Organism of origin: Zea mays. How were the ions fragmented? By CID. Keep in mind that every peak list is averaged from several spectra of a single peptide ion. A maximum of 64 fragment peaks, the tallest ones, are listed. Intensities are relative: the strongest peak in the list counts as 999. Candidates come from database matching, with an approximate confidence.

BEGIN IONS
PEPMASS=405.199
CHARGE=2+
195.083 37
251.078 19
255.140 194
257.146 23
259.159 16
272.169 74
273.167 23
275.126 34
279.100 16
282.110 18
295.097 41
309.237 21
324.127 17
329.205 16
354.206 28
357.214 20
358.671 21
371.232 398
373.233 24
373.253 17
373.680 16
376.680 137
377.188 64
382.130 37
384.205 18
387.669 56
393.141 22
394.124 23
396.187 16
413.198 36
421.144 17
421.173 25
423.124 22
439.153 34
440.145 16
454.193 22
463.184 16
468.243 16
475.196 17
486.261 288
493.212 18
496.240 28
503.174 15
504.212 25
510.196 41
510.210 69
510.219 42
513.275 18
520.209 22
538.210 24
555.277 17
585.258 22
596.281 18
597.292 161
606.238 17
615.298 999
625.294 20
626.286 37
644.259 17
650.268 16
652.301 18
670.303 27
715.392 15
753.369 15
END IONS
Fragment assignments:
- 272.169: y2
- 371.232: y3
- 486.261: y4
- 615.298: y5
- 376.680: y6^2+
- 195.083: b2
- 324.127: b3
- 439.153: b4
- 538.210: b5
- 255.140: y2-NH3
- 354.206: y3-NH3
- 468.243: y4-H2O
- 597.292: y5-H2O
- 421.144: b4-H2O
- 520.209: b5-H2O
- 510.219: a5
- 396.187: parent-H2O^2+
- 382.130: internal-HED
- 273.167: y2 iso1
- 377.188: y6^2+ iso1
Hits:
* GHEDVPR [confident, 98%]
PTMs: none
Molecular formula: C33H52N12O12
Order not shown by the fragments: P6-R7